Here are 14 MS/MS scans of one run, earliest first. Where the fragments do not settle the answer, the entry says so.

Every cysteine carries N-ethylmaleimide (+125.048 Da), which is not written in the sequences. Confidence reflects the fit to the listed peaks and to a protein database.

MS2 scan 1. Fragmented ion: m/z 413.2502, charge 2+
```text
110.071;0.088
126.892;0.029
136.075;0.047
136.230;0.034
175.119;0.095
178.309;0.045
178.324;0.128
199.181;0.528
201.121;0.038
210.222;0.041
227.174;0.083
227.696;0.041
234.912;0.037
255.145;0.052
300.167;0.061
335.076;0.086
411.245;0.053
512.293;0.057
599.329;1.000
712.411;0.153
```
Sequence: LISTHVR
Chance of being right: 80%
Annotated peaks:
```text
110.071;0.088 = imm. H
126.892;0.029 = ?
136.075;0.047 = ?
136.230;0.034 = ?
175.119;0.095 = y1
178.309;0.045 = ?
178.324;0.128 = ?
199.181;0.528 = a2
201.121;0.038 = int. IS
210.222;0.041 = ?
227.174;0.083 = b2
227.696;0.041 = ?
234.912;0.037 = ?
255.145;0.052 = ?
300.167;0.061 = y5(2+)
335.076;0.086 = ?
411.245;0.053 = y3
512.293;0.057 = y4
599.329;1.000 = y5
712.411;0.153 = y6
```

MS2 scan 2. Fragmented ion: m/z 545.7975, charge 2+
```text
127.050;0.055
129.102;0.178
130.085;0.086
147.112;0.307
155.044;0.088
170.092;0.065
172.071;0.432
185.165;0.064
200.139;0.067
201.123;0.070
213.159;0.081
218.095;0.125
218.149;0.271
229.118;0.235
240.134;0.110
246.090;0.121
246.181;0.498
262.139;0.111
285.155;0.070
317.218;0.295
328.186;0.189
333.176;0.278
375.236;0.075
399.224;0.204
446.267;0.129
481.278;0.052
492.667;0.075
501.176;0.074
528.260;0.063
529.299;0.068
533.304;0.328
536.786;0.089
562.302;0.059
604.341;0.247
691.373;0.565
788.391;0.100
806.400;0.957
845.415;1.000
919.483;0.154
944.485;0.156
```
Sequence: ERYIPADVK
Chance of being right: 65%
Annotated peaks:
```text
127.050;0.055 = ?
129.102;0.178 = y1-18
130.085;0.086 = y1-17
147.112;0.307 = y1
155.044;0.088 = ?
170.092;0.065 = ?
172.071;0.432 = ?
185.165;0.064 = ?
200.139;0.067 = ?
201.123;0.070 = ?
213.159;0.081 = ?
218.095;0.125 = ?
218.149;0.271 = ?
229.118;0.235 = ?
240.134;0.110 = ?
246.090;0.121 = ?
246.181;0.498 = y2
262.139;0.111 = ?
285.155;0.070 = ?
317.218;0.295 = ?
328.186;0.189 = ?
333.176;0.278 = ?
375.236;0.075 = ?
399.224;0.204 = ?
446.267;0.129 = ?
481.278;0.052 = y8(2+)
492.667;0.075 = ?
501.176;0.074 = ?
528.260;0.063 = ?
529.299;0.068 = y5
533.304;0.328 = ?
536.786;0.089 = prec-18(2+)
562.302;0.059 = b4
604.341;0.247 = ?
691.373;0.565 = ?
788.391;0.100 = ?
806.400;0.957 = ?
845.415;1.000 = b7
919.483;0.154 = ?
944.485;0.156 = b8
```
Probably mixed in: GNIDSASASLR/2 at m/z 545.78, with 172.07 -> b2, 285.16 -> b3, 375.24 -> y3, 533.30 -> y5, 604.34 -> y6, 691.37 -> y7, 806.40 -> y8, 919.48 -> y9

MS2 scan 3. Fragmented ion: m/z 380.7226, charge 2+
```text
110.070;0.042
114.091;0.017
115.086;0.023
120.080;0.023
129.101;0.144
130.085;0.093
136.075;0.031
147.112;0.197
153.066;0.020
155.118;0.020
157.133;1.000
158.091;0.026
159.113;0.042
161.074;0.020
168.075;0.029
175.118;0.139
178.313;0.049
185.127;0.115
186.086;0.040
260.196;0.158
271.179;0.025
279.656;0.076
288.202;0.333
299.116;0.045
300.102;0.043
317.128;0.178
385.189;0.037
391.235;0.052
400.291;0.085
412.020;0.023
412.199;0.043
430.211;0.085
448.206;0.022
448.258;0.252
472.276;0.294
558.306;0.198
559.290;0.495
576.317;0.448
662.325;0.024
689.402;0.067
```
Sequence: AIQGMLK
Chance of being right: 98%
Calculated monoisotopic mass: 759.4313 Da
Residues the ladder does not order: none
Annotated peaks:
```text
110.070;0.042 = ?
114.091;0.017 = ?
115.086;0.023 = ?
120.080;0.023 = ?
129.101;0.144 = y1-18
130.085;0.093 = y1-17
136.075;0.031 = ?
147.112;0.197 = y1
153.066;0.020 = ?
155.118;0.020 = ?
157.133;1.000 = a2
158.091;0.026 = int. QG-28
159.113;0.042 = ?
161.074;0.020 = ?
168.075;0.029 = ?
175.118;0.139 = ?
178.313;0.049 = ?
185.127;0.115 = b2
186.086;0.040 = int. QG
260.196;0.158 = y2
271.179;0.025 = ?
279.656;0.076 = ?
288.202;0.333 = ?
299.116;0.045 = ?
300.102;0.043 = ?
317.128;0.178 = int. QGM
385.189;0.037 = ?
391.235;0.052 = y3
400.291;0.085 = ?
412.020;0.023 = ?
412.199;0.043 = ?
430.211;0.085 = int. IQGM
448.206;0.022 = ?
448.258;0.252 = y4
472.276;0.294 = ?
558.306;0.198 = ?
559.290;0.495 = y5-17
576.317;0.448 = y5
662.325;0.024 = ?
689.402;0.067 = y6
```

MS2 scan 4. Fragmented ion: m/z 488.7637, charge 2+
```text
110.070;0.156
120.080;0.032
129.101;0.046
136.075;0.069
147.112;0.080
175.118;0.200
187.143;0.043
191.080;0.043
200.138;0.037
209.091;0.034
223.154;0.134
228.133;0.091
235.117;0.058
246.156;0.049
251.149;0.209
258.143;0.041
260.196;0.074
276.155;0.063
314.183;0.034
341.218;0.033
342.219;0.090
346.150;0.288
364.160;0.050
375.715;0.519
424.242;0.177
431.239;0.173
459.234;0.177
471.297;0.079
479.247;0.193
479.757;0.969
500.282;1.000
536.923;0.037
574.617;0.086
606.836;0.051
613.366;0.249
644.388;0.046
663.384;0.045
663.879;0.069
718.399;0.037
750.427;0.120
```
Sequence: EPHLPIDR
Chance of being right: 90%
Calculated monoisotopic mass: 975.5138 Da
Residues the ladder does not order: P5-D7
Annotated peaks:
```text
110.070;0.156 = imm. H
120.080;0.032 = ?
129.101;0.046 = ?
136.075;0.069 = ?
147.112;0.080 = ?
175.118;0.200 = y1
187.143;0.043 = ?
191.080;0.043 = ?
200.138;0.037 = ?
209.091;0.034 = b2-18
223.154;0.134 = int. HL-28
228.133;0.091 = ?
235.117;0.058 = int. PH
246.156;0.049 = ?
251.149;0.209 = int. HL
258.143;0.041 = ?
260.196;0.074 = ?
276.155;0.063 = ?
314.183;0.034 = ?
341.218;0.033 = ?
342.219;0.090 = ?
346.150;0.288 = b3-18
364.160;0.050 = b3
375.715;0.519 = y6(2+)
424.242;0.177 = y7(2+)
431.239;0.173 = ?
459.234;0.177 = b4-18
471.297;0.079 = ?
479.247;0.193 = ?
479.757;0.969 = prec-18(2+)
500.282;1.000 = y4
536.923;0.037 = ?
574.617;0.086 = ?
606.836;0.051 = ?
613.366;0.249 = y5
644.388;0.046 = ?
663.384;0.045 = ?
663.879;0.069 = ?
718.399;0.037 = ?
750.427;0.120 = y6
```

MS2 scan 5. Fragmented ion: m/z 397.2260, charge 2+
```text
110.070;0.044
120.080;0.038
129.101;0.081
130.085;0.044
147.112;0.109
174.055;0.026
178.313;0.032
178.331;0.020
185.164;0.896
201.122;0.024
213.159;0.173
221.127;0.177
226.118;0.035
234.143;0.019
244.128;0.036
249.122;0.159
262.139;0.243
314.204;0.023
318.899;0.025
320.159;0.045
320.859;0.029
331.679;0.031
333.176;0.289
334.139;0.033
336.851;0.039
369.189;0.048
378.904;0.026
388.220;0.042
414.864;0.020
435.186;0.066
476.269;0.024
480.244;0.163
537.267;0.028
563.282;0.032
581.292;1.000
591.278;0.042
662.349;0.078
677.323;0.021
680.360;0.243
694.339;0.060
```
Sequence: LVTFADK
Chance of being right: 98%
Calculated monoisotopic mass: 792.4382 Da
Residues the ladder does not order: none
Annotated peaks:
```text
110.070;0.044 = ?
120.080;0.038 = imm. F
129.101;0.081 = y1-18
130.085;0.044 = y1-17
147.112;0.109 = y1
174.055;0.026 = ?
178.313;0.032 = ?
178.331;0.020 = ?
185.164;0.896 = a2
201.122;0.024 = int. VT
213.159;0.173 = b2
221.127;0.177 = int. TF-28
226.118;0.035 = ?
234.143;0.019 = ?
244.128;0.036 = y2-18
249.122;0.159 = int. TF
262.139;0.243 = y2
314.204;0.023 = b3
318.899;0.025 = ?
320.159;0.045 = int. TFA
320.859;0.029 = ?
331.679;0.031 = y6-18(2+)
333.176;0.289 = y3
334.139;0.033 = int. FAD
336.851;0.039 = ?
369.189;0.048 = ?
378.904;0.026 = ?
388.220;0.042 = prec-18(2+)
414.864;0.020 = ?
435.186;0.066 = int. TFAD
476.269;0.024 = ?
480.244;0.163 = y4
537.267;0.028 = ?
563.282;0.032 = y5-18
581.292;1.000 = y5
591.278;0.042 = ?
662.349;0.078 = y6-18
677.323;0.021 = ?
680.360;0.243 = y6
694.339;0.060 = ?
```

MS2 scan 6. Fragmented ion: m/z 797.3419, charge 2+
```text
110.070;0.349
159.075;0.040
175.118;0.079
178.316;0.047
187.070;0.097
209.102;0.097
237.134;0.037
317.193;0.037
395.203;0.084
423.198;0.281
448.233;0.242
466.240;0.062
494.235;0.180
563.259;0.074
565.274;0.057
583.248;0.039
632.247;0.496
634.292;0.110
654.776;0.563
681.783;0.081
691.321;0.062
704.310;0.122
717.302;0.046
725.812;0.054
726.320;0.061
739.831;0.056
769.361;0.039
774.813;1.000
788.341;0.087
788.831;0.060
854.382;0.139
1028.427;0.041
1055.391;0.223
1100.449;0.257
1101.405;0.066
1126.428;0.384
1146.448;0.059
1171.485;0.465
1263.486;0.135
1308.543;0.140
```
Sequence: no reliable match

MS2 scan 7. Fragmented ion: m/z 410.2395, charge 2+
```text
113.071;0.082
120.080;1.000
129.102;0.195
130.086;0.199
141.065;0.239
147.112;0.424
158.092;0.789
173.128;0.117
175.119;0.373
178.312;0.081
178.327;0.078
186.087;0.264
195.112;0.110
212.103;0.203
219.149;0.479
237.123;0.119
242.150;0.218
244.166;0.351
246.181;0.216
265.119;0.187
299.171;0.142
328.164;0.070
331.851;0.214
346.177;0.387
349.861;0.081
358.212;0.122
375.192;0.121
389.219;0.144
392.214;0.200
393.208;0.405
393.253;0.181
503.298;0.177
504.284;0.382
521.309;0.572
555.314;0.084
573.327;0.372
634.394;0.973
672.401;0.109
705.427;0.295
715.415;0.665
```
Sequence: NALQFVK
Chance of being right: 98%
Calculated monoisotopic mass: 818.4650 Da
Residues the ladder does not order: none
Annotated peaks:
```text
113.071;0.082 = ?
120.080;1.000 = imm. F
129.102;0.195 = y1-18
130.086;0.199 = y1-17
141.065;0.239 = ?
147.112;0.424 = y1
158.092;0.789 = a2
173.128;0.117 = ?
175.119;0.373 = ?
178.312;0.081 = ?
178.327;0.078 = ?
186.087;0.264 = b2
195.112;0.110 = ?
212.103;0.203 = ?
219.149;0.479 = ?
237.123;0.119 = ?
242.150;0.218 = int. LQ
244.166;0.351 = ?
246.181;0.216 = y2
265.119;0.187 = ?
299.171;0.142 = b3
328.164;0.070 = ?
331.851;0.214 = ?
346.177;0.387 = ?
349.861;0.081 = ?
358.212;0.122 = ?
375.192;0.121 = ?
389.219;0.144 = int. LQF
392.214;0.200 = ?
393.208;0.405 = ?
393.253;0.181 = y3
503.298;0.177 = y4-18
504.284;0.382 = y4-17
521.309;0.572 = y4
555.314;0.084 = ?
573.327;0.372 = ?
634.394;0.973 = y5
672.401;0.109 = ?
705.427;0.295 = y6
715.415;0.665 = ?
```

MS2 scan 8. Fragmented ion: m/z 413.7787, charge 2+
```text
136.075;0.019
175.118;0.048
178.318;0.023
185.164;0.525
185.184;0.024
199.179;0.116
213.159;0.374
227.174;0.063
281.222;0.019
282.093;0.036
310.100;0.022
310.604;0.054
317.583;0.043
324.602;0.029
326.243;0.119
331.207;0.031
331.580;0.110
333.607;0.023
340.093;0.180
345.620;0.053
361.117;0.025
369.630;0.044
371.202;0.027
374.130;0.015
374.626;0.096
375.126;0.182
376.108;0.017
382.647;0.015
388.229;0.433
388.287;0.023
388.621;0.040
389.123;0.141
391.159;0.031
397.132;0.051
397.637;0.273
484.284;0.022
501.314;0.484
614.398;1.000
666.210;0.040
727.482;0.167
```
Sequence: VLLIGGVR
Chance of being right: 98%
Calculated monoisotopic mass: 825.5436 Da
Residues the ladder does not order: G6-V7
Annotated peaks:
```text
136.075;0.019 = ?
175.118;0.048 = y1
178.318;0.023 = ?
185.164;0.525 = a2
185.184;0.024 = ?
199.179;0.116 = int. LL-28
213.159;0.374 = b2
227.174;0.063 = int. LL
281.222;0.019 = ?
282.093;0.036 = ?
310.100;0.022 = ?
310.604;0.054 = ?
317.583;0.043 = ?
324.602;0.029 = ?
326.243;0.119 = b3
331.207;0.031 = y3
331.580;0.110 = ?
333.607;0.023 = ?
340.093;0.180 = ?
345.620;0.053 = ?
361.117;0.025 = ?
369.630;0.044 = ?
371.202;0.027 = y4-17
374.130;0.015 = ?
374.626;0.096 = ?
375.126;0.182 = ?
376.108;0.017 = ?
382.647;0.015 = ?
388.229;0.433 = y4
388.287;0.023 = ?
388.621;0.040 = ?
389.123;0.141 = ?
391.159;0.031 = ?
397.132;0.051 = ?
397.637;0.273 = ?
484.284;0.022 = y5-17
501.314;0.484 = y5
614.398;1.000 = y6
666.210;0.040 = ?
727.482;0.167 = y7
```

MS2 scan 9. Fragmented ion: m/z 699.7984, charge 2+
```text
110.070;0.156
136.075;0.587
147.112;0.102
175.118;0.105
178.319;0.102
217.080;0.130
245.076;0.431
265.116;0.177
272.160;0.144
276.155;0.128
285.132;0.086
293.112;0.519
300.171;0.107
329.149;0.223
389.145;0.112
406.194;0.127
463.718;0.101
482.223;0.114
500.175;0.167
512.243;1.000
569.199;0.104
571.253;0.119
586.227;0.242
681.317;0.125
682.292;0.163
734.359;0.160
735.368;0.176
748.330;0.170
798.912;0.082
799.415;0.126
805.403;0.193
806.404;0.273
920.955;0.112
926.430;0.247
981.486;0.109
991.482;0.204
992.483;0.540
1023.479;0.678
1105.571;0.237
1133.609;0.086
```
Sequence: DEMPPCPIDEK
Chance of being right: 80%
Annotated peaks:
```text
110.070;0.156 = ?
136.075;0.587 = ?
147.112;0.102 = y1
175.118;0.105 = ?
178.319;0.102 = ?
217.080;0.130 = a2
245.076;0.431 = b2
265.116;0.177 = ?
272.160;0.144 = ?
276.155;0.128 = y2
285.132;0.086 = ?
293.112;0.519 = ?
300.171;0.107 = ?
329.149;0.223 = ?
389.145;0.112 = ?
406.194;0.127 = ?
463.718;0.101 = y7(2+)
482.223;0.114 = ?
500.175;0.167 = ?
512.243;1.000 = y8(2+)
569.199;0.104 = ?
571.253;0.119 = ?
586.227;0.242 = ?
681.317;0.125 = ?
682.292;0.163 = ?
734.359;0.160 = ?
735.368;0.176 = ?
748.330;0.170 = int. PPCPID
798.912;0.082 = ?
799.415;0.126 = ?
805.403;0.193 = ?
806.404;0.273 = ?
920.955;0.112 = ?
926.430;0.247 = y7
981.486;0.109 = ?
991.482;0.204 = ?
992.483;0.540 = ?
1023.479;0.678 = y8
1105.571;0.237 = ?
1133.609;0.086 = ?
```

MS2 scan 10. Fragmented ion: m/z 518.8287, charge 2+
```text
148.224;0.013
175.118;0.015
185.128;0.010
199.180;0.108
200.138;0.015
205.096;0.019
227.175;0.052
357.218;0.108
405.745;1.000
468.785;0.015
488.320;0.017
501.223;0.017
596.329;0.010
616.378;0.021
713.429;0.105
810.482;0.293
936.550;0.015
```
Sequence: ILPPQSLLR
Chance of being right: 95%
Calculated monoisotopic mass: 1035.6441 Da
Residues the ladder does not order: S6-L8
Annotated peaks:
```text
148.224;0.013 = ?
175.118;0.015 = y1
185.128;0.010 = ?
199.180;0.108 = a2
200.138;0.015 = ?
205.096;0.019 = ?
227.175;0.052 = b2
357.218;0.108 = y6(2+)
405.745;1.000 = y7(2+)
468.785;0.015 = ?
488.320;0.017 = y4
501.223;0.017 = ?
596.329;0.010 = ?
616.378;0.021 = y5
713.429;0.105 = y6
810.482;0.293 = y7
936.550;0.015 = ?
```

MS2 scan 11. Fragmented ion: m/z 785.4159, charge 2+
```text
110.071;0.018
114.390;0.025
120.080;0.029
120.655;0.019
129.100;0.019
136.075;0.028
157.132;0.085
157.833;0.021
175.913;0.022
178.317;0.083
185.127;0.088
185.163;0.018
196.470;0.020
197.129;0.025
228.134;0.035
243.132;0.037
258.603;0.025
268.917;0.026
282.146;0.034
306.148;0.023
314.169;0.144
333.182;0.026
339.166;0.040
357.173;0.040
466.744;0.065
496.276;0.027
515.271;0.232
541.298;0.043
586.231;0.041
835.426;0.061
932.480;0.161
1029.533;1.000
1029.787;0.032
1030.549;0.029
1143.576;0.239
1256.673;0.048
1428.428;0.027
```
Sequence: none found

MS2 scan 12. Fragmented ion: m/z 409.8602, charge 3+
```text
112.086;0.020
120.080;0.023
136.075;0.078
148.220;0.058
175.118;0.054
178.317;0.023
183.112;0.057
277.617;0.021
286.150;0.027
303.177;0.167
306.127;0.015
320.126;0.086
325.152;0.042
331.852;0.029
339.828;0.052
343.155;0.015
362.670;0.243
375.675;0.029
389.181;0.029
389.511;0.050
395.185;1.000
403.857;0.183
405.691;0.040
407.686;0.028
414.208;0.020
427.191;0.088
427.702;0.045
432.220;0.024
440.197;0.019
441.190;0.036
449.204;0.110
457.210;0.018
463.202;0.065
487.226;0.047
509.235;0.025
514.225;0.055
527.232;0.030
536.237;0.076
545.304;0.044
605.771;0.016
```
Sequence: not identified

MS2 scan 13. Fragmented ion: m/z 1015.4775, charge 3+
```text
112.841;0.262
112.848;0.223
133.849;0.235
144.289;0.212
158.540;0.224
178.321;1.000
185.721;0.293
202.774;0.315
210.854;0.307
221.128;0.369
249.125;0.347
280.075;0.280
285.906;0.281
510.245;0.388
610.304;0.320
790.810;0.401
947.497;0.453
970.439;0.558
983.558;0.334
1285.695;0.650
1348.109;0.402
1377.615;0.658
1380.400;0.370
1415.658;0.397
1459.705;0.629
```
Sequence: no reliable match

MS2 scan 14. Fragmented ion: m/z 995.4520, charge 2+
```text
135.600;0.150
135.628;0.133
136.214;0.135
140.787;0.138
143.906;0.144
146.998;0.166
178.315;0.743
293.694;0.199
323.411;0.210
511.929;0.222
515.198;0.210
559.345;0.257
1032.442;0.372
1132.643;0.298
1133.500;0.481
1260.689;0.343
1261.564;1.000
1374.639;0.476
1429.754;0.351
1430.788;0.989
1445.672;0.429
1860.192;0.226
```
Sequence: unidentified

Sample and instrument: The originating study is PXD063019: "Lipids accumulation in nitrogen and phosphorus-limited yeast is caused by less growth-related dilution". The study's record names Yarrowia lipolytica and Rhodotorula toruloides. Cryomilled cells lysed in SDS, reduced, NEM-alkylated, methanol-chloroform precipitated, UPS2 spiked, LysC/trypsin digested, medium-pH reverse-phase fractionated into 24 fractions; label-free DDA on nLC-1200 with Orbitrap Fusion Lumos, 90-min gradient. Conditions of this sample: strain: IFO0880; material: cells; method: label-free data-dependent acquisition, Orbitrap Fusion Lumos. Peptides were generated by digestion with trypsin. Spectra were acquired by HCD fragmentation.